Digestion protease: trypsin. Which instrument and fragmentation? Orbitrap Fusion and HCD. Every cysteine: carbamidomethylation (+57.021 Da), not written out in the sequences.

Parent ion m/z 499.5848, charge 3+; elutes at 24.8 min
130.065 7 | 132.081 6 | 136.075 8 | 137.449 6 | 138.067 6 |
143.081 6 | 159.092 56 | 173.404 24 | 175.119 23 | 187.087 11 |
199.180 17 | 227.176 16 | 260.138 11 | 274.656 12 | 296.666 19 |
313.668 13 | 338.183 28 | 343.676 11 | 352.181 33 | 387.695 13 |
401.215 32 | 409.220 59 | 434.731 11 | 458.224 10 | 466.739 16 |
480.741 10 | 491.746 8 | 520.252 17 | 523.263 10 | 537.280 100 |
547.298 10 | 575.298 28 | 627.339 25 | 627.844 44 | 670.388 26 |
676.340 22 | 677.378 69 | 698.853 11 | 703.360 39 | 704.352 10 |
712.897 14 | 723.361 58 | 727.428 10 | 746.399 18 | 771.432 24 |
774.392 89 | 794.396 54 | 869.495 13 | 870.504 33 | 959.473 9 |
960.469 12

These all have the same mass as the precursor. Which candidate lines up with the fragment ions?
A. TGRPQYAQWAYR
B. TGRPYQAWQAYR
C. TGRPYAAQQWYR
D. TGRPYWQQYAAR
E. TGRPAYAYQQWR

(B)
Matched fragment ions of the b and y series: 9 for A, 13 for B, 3 for C, 2 for D and 1 for E.

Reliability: 99%
Fragment ions:
- 175.119: y1
- 338.183: y2
- 409.220: y3
- 537.280: y4
- 723.361: y5
- 794.396: y6
- 575.298: b5
- 703.360: b6
- 352.181: b6++
- 774.392: b7
- 387.695: b7++
- 960.469: b8
- 480.741: b8++
- 520.252: y4-NH3
- 547.298: a5
- 746.399: a7
- 136.075: immonium Y
- 159.092: immonium W